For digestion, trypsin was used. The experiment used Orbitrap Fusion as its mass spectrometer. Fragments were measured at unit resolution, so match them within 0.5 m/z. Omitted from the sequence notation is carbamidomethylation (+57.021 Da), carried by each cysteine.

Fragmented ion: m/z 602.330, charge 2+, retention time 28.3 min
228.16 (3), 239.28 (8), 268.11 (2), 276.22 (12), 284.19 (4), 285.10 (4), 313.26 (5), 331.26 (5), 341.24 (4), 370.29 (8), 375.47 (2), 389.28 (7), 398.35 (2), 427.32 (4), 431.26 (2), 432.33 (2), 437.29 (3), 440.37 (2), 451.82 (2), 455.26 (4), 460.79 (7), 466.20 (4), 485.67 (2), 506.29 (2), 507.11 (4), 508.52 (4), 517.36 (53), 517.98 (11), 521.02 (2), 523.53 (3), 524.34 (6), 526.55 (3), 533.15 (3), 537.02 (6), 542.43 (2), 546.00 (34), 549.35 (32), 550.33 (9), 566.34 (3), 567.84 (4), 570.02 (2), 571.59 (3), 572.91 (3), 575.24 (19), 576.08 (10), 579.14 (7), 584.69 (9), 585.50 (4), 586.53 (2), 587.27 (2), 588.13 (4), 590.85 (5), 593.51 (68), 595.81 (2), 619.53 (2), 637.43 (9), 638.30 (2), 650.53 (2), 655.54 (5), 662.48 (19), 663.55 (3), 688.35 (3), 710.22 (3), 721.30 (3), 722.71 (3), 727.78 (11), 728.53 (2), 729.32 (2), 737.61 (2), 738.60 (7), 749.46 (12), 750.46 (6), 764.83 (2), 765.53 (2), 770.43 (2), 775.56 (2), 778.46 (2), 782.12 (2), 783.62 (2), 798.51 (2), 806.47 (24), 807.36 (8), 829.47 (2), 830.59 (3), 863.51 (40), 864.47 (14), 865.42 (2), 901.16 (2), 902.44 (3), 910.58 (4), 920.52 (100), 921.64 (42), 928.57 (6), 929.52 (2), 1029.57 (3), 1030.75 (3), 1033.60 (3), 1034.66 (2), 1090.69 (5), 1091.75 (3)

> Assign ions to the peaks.
  276.22 y2
  389.28 y3
  549.35 y4
  662.48 y5
  749.46 y6
  806.47 y7
  863.51 y8
  920.52 y9
  1033.60 y10
  517.36 y10++
  1090.69 y11
  546.00 y11++
  284.19 b3
  341.24 b4
  398.35 b5
  455.26 b6
  542.43 b7
  655.54 b8
  928.57 b10
  1029.57 b11
  437.29 b6-H2O
  524.34 b7-H2O
  637.43 b8-H2O
  910.58 b10-H2O
  313.26 a4
  370.29 a5
  427.32 a6
  593.51 p-H2O++
  550.33 y4 iso1
  638.30 b8-H2O iso1
  663.55 y5 iso1
  750.46 y6 iso1
  807.36 y7 iso1
  864.47 y8 iso1
  921.64 y9 iso1
  929.52 b10 iso1
  1034.66 y10 iso1
  1091.75 y11 iso1

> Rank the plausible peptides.
1. IGIGGGSICITR, 99%

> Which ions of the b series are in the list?
b3, b4, b5, b6, b7, b8, b10 and b11.

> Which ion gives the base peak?
What appears at m/z 920.52 is y9, namely the last 9 residues (GGGSICITR), charge 1+.

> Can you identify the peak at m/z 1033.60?
The m/z 1033.60 peak is y10, meaning the last 10 residues (IGGGSICITR), charge 1+.

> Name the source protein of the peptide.
IMP dehydrogenase (PTZ04_15800, A0ABT5URZ0), residues 311 to 322 (shared; other genes: 1).